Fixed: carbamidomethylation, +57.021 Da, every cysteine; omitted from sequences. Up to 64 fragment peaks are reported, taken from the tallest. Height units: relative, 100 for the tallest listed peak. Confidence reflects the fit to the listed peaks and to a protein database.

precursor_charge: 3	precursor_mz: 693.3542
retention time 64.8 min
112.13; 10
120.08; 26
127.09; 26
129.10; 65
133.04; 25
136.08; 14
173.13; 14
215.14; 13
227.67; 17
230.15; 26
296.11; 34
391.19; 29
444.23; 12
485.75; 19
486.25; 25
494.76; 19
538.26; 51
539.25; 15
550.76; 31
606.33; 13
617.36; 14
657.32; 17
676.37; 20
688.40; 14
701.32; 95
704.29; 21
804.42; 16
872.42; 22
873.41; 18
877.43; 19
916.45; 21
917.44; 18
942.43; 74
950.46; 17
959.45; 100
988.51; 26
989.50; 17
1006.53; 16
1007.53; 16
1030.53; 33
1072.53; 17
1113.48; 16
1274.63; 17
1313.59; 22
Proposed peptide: TKVEAFQTTISK(carb)YFSER [0.90]
PTMs: carbamylation on K12 | Formula: C93H144N24O30 | Mass error: -3.5 ppm | Bonds covered: 9 of 16 | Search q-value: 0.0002 | Protein: Proteasome activator complex subunit 2 (PSME2, Q9UL46) | Location: 155-171 | Species: Homo sapiens | Stretches of unproven order: T1-K2, V3-F6, S15-R17
Assignments: 120.08 [Imm-F], 136.08 [Imm-Y], 215.14 [internal-TI], 230.15 [b2+], 391.19 [y3+], 444.23 [b8-H2O++], 494.76 [b9-H2O++], 538.26 [y4+], 676.37 [b6+], 701.32 [y5+], 804.42 [b7+], 872.42 [y6+], 916.45 [y15-NH3++], 942.43 [y7-NH3+], 959.45 [y7+], 988.51 [b9-H2O+], 989.50 [b9-NH3+], 1006.53 [b9+], 1007.53 [b9+ isotope], 1072.53 [y8+], 1274.63 [y10+]

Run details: This one is from Homo sapiens. Recorded for this sample: material: colon biopsy tissue; clinical group: severe ulcerative colitis; treatment: none (no infliximab history). Protease: trypsin. MS2 spectra: HCD, acquired on Orbitrap Exploris 480.